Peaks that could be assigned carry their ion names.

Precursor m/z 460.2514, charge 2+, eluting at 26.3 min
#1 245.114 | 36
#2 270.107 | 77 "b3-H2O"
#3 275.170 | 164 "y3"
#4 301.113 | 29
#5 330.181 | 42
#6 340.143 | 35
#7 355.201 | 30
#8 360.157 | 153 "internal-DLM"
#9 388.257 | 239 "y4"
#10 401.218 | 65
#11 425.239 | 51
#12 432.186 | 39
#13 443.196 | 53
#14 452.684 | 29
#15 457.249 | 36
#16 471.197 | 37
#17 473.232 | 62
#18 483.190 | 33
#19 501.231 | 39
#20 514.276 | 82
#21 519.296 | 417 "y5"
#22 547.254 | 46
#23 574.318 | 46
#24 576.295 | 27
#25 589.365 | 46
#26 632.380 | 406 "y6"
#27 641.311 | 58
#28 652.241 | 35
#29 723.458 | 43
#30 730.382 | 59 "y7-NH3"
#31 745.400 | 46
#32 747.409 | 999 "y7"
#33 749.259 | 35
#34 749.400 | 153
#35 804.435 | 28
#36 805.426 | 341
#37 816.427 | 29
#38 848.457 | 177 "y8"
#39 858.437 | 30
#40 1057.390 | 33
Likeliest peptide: ATDLMLAGK
Match probability: 99%
Molecular formula: C39H70N10O13S
Theoretical neutral mass: 918.4845 Da
Intensity explained: 61%
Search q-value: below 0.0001
From protein: Adenosylhomocysteinase (ahcY, A5FJK3)
Order not fixed by the main ion series: A7-K9

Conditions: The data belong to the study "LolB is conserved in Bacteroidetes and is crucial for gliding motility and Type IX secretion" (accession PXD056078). The biological source of the sample is Flavobacterium johnsoniae. Protein cleavage by trypsin. These spectra were measured on timsTOF Pro.